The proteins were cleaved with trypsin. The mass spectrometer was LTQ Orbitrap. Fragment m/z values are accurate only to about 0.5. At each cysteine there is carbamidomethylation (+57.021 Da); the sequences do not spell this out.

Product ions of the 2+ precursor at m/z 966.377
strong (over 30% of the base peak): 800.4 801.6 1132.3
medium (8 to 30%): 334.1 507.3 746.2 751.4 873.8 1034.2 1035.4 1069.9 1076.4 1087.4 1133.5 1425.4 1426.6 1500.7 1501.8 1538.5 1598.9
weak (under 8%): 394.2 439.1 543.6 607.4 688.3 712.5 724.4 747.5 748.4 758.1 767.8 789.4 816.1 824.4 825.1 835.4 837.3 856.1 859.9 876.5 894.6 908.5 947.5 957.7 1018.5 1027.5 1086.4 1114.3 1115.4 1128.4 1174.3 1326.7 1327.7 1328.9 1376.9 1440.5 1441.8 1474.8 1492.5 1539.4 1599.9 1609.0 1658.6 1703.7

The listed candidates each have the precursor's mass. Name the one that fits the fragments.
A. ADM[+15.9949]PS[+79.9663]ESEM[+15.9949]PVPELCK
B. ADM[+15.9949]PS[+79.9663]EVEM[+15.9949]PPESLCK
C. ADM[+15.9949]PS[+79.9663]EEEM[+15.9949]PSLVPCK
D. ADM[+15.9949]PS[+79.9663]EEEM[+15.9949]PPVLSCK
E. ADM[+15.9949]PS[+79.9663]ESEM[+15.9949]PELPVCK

D; ADM[+15.9949]PS[+79.9663]EEEM[+15.9949]PPVLSCK. Number of matched b and y ions: 5 for A, 7 for B, 10 for C, 15 for D and 5 for E.

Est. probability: 99%
Ions assigned: [(394.2, "y3"), (507.3, "y4"), (800.4, "y7"), (947.5, "y8"), (1076.4, "y9"), (751.4, "y12²⁺"), (873.8, "y14²⁺"), (334.1, "b3"), (856.1, "b7"), (1132.3, "b9"), (1425.4, "b12"), (1538.5, "b13"), (1500.7, "y13-H3PO4"), (824.4, "y14-H3PO4²⁺"), (758.1, "b7-H3PO4"), (1034.2, "b9-H3PO4"), (1114.3, "b9-H2O"), (1327.7, "b12-H3PO4"), (1440.5, "b13-H3PO4"), (801.6, "y7+i"), (1133.5, "b9+i"), (1328.9, "b12-H3PO4+i"), (1501.8, "y13-H3PO4+i"), (1539.4, "b13+i")]